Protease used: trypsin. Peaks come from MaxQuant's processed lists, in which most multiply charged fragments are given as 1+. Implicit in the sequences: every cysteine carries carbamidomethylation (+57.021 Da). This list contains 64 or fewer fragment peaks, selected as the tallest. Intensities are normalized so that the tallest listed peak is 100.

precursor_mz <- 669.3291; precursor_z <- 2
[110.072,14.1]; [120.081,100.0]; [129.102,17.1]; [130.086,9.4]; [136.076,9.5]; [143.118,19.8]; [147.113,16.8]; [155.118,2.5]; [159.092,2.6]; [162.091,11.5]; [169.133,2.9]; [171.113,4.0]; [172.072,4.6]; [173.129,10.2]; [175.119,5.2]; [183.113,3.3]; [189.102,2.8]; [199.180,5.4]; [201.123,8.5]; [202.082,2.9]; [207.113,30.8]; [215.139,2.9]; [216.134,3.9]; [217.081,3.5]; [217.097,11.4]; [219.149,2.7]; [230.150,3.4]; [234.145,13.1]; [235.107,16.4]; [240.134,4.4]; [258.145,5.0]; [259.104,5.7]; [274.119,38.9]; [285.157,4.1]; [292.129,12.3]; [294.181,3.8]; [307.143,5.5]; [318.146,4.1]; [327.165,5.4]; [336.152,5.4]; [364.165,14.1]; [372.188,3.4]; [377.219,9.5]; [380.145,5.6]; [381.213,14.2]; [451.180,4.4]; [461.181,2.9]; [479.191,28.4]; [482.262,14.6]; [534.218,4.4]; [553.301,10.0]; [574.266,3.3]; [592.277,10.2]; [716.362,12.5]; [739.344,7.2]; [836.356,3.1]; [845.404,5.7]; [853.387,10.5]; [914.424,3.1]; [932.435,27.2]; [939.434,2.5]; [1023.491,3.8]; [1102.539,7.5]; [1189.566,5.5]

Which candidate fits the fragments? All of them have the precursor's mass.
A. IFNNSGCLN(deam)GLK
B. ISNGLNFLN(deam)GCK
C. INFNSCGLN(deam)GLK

B, which is ISNGLNFLN(deam)GCK.

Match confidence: 99%
Fragment assignments: immonium F at 120.081 | y4 at 479.191 | y1-H2O at 129.102 | y1 at 147.113 | y3 at 364.165 | y7 at 853.387 | y5 at 592.277 | a2 at 173.129 | y1-NH3 at 130.086 | b2 at 201.123 | y6 at 739.344 | int SNG at 259.104 | y2 at 307.143 | int NGL at 285.157 | y9 at 1023.491 | b4 at 372.188 | b2-H2O at 183.113 | y7-NH3 at 836.356 | y4-H2O at 461.181
Likely also present: FSGISEYATFSK, charge 2, m/z 668.82; its peaks: y2 at 234.145 | b2 at 235.107 | b3 at 292.129 | y3 at 381.213 | y4 at 482.262 | y5 at 553.301 | y6 at 716.362 | y7 at 845.404 | y8 at 932.435 | y10 at 1102.539 | y11 at 1189.566